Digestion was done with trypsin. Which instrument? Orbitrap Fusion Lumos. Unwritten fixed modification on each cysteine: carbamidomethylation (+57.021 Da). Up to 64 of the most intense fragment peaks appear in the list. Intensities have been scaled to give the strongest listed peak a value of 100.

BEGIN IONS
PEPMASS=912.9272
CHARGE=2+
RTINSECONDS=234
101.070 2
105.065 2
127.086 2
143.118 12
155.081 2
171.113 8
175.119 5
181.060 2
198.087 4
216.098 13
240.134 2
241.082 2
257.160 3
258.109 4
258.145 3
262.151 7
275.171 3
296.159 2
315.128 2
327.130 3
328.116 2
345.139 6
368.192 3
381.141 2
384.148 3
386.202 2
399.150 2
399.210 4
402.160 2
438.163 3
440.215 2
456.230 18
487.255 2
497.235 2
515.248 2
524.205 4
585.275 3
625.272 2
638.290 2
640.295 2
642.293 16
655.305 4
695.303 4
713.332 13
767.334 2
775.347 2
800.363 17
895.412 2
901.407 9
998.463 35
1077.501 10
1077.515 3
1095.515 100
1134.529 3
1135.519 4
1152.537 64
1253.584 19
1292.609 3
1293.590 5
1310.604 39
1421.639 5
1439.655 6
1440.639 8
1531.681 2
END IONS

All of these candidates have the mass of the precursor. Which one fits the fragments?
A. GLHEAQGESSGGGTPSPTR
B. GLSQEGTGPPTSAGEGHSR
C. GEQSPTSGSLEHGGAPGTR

GLSQEGTGPPTSAGEGHSR, option B.

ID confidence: very high
Assigned peaks: y11 = 1095.515 | y12 = 1152.537 | y14 = 1310.604 | y10 = 998.463 | y13 = 1253.584 | y4 = 456.230 | y8 = 800.363 | y6 = 642.293 | internal-SQ = 216.098 | y7 = 713.332 | a2 = 143.118 | y11-18 = 1077.501 | y9 = 901.407 | b2 = 171.113 | y2 = 262.151 | y15 = 1439.655 | internal-SQE = 345.139 | y14-17 = 1293.590 | y15-18 = 1421.639 | y1 = 175.119 | y12-17 = 1135.519 | b7-18 = 655.305 | internal-SQ-18 = 198.087 | internal-QE = 258.109 | y3 = 399.210 | y5 = 585.275 | internal-SQE-18 = 327.130 | y12-18 = 1134.529 | b4-18 = 368.192 | b3 = 258.145 | Q immonium = 101.070 | b3-18 = 240.134 | b5-18 = 497.235 | internal-GP = 155.081 | internal-GP-28 = 127.086 | b5 = 515.248 | b4 = 386.202 | internal-SQEG = 402.160 | y16-18^2+ = 775.347 | y6-17 = 625.272 | internal-QEG = 315.128 | internal-PPT = 296.159